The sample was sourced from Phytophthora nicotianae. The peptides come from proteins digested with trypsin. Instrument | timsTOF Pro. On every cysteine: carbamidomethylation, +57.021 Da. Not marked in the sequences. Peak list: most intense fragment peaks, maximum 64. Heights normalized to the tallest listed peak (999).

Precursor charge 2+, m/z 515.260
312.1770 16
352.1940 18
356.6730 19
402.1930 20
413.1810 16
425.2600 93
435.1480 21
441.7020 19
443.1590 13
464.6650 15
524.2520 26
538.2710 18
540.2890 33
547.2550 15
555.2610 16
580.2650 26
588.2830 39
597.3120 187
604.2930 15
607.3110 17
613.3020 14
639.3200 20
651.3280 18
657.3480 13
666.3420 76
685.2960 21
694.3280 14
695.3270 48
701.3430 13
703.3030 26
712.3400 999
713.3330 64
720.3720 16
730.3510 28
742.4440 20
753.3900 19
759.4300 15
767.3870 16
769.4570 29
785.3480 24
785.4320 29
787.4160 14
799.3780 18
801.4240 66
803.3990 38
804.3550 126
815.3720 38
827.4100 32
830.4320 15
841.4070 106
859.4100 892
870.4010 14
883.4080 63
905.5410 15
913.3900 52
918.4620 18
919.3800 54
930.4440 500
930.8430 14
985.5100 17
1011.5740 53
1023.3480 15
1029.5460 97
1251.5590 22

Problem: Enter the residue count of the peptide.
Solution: It has 9 residues.

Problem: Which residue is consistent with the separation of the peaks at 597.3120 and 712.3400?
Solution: The residue mass of asparagine (N) with deamidation is 115.0269, which matches the gap of 115.0280.

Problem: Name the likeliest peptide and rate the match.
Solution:
  VAFN[Deamidated]GDIHR, 99%

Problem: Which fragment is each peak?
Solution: 312.1770 -> y2+, 356.6730 -> y6++, 425.2600 -> y3+, 540.2890 -> y4+, 597.3120 -> y5+, 694.3280 -> y6-H2O+, 712.3400 -> y6+, 841.4070 -> y7-H2O+, 859.4100 -> y7+, 930.4440 -> y8+

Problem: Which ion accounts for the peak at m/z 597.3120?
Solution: mz=597.3120; ion=y5+; description=the last 5 residues (GDIHR), charge 1+